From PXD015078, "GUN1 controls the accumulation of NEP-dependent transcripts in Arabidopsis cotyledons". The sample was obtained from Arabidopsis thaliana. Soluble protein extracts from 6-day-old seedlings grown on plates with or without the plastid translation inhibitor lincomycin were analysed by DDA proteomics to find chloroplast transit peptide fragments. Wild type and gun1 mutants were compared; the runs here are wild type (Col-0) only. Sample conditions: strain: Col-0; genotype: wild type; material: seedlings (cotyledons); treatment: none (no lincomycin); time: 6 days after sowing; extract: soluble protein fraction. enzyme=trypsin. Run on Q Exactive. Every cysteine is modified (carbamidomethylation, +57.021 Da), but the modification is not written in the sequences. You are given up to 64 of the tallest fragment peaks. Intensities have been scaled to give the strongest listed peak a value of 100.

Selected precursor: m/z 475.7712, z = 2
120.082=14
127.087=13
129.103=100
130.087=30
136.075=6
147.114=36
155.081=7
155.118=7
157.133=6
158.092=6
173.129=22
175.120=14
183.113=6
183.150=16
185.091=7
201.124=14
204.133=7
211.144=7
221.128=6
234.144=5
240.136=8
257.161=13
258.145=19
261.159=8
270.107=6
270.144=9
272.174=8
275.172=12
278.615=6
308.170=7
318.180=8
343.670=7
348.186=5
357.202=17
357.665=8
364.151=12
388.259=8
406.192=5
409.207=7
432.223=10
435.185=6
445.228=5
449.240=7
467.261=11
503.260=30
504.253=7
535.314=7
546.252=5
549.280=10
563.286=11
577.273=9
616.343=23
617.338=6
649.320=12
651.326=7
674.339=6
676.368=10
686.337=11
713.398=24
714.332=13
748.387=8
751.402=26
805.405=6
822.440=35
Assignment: KASEFLQK, probability 0.99
Elemental formula: C43H71N11O13; Precursor error: +4.8 ppm; Matched intensity: 45%; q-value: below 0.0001; Residues the ladder does not order: S3-F5
Peak labels:
147.114	y1
275.172	y2
388.259	y3
751.402	y6
822.440	y7
563.286	b5
676.368	b6
129.103	y1-H2O
130.087	y1-NH3
257.161	y2-H2O
258.145	y2-NH3
805.405	y7-NH3
183.113	b2-NH3
270.144	b3-NH3
546.252	b5-NH3
467.261	p-NH3²⁺
364.151	internal SEF
120.082	imm(F)